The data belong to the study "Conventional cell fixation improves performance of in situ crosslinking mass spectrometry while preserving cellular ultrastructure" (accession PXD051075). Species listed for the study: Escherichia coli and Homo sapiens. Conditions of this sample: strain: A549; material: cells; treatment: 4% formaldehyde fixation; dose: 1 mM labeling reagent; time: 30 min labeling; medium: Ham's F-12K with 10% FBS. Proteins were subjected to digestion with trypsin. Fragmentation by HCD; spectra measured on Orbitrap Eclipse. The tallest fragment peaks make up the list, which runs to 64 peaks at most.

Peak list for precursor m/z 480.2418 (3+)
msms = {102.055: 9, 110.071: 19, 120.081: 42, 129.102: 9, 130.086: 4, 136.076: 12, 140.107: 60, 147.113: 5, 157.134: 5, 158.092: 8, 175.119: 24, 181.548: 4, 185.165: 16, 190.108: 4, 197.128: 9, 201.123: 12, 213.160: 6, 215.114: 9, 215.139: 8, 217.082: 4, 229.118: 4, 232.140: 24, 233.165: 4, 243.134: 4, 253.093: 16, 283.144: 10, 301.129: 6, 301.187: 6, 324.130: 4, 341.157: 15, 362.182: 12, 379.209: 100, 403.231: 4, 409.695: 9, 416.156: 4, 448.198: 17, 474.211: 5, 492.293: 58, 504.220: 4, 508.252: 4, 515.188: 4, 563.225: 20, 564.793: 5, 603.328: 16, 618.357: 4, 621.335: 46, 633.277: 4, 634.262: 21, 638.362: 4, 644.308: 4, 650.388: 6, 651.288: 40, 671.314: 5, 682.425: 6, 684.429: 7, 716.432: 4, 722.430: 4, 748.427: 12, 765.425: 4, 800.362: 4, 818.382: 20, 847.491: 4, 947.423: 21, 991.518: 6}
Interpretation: FYHDAK(prop)EIFGR (fairly confident)
Elemental formula: C68H95N17O18
Calculated mass: 1437.7041 Da
Explained intensity: 67%
Bond coverage: 9 of 10
Source protein: Spectrin beta chain, non-erythrocytic 1 (SPTBN1, Q01082)
Position in protein: 1810-1820
Observed mass: 1437.704 Da
Order taken from the database: F1-Y2
Annotated peaks: y3 (379.209) | y4 (492.293) | y5 (621.335) | imm. F (120.081) | y1 (175.119) | y2 (232.140) | b7 (947.423) | b5 (634.262) | b6 (818.382) | b4 (563.225) | imm. H (110.071) | b3 (448.198) | y5-18 (603.328) | internal-HD (253.093) | imm. Y (136.076) | y3-17 (362.182) | a2 (283.144) | imm. E (102.055) | b6^2 (409.695) | y2-17 (215.114) | internal-EI-28 (215.139) | y1-17 (158.092) | y8 (991.518) | internal-YH (301.129) | y9^2 (564.793) | b7^2 (474.211) | internal-HDA (324.130) | internal-HDAK(prop) (508.252) | internal-YHD (416.156) | y6^2 (403.231) | internal-EI (243.134) | y3^2 (190.108)